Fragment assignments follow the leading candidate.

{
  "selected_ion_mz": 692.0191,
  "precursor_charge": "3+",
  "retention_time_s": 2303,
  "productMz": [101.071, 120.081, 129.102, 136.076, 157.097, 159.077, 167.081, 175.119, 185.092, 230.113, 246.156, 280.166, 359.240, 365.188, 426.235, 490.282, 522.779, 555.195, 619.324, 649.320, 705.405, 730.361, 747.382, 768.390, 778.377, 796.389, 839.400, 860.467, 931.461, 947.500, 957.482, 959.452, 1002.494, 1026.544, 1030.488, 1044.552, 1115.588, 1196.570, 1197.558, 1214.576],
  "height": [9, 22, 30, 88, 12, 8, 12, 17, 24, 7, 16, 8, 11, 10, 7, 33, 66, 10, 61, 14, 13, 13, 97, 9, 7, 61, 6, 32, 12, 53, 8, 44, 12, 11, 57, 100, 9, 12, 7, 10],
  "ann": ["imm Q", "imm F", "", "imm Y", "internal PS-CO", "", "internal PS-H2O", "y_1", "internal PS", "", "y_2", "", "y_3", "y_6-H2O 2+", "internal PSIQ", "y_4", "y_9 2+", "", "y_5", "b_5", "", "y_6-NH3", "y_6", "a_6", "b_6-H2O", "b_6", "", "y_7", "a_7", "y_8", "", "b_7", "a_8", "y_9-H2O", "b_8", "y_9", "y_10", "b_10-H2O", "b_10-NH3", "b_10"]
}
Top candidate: KIYDEFYAPSIQEMIAR
Reliability: 99%
Lower-ranked matches: n/a
Elemental formula: C95H144N22O28S
Explained intensity: 91%
Bond coverage: 12 of 16
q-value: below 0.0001
Protein match: Transcriptional regulator, TetR family (Amuc_0377, B2UNA4)
Position in protein: 132-148
Protein's organism: Akkermansia muciniphila
Measured neutral mass: 2073.035 Da
Order not fixed by the main ion series: K1-E5

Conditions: The sample was taken from Akkermansia muciniphila ATCC BAA-835. The sample: strain: MucT (ATCC BAA-835); material: cells; medium: basal medium; treatment: vehicle control; time: 12 h. The sample was digested using trypsin. MS2 spectra: HCD, acquired on Orbitrap Exploris 480.